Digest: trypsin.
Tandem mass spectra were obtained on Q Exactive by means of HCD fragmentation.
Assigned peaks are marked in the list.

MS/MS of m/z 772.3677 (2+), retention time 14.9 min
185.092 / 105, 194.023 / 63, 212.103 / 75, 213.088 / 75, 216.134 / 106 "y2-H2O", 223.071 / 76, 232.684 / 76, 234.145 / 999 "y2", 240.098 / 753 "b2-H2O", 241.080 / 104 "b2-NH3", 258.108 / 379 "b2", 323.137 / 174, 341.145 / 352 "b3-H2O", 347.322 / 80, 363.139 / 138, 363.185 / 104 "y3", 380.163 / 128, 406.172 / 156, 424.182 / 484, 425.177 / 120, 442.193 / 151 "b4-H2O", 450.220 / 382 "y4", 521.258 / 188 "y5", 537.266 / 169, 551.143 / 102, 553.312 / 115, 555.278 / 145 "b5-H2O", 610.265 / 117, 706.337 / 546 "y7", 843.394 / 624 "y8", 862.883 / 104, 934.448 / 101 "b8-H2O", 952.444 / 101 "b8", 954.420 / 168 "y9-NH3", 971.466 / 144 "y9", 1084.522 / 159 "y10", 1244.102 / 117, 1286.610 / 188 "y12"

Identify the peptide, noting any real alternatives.
  EQTTLQHNAASESK	90%

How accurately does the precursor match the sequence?
-4.3 ppm, based on a calculated m/z of 772.3710.

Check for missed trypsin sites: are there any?
None were missed.

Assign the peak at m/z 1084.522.
The ion observed at m/z 1084.522 is y10. It represents the last 10 residues (LQHNAASESK), charge 1+.

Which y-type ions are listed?
y2, y3, y4, y5, y7, y8, y9, y10 and y12.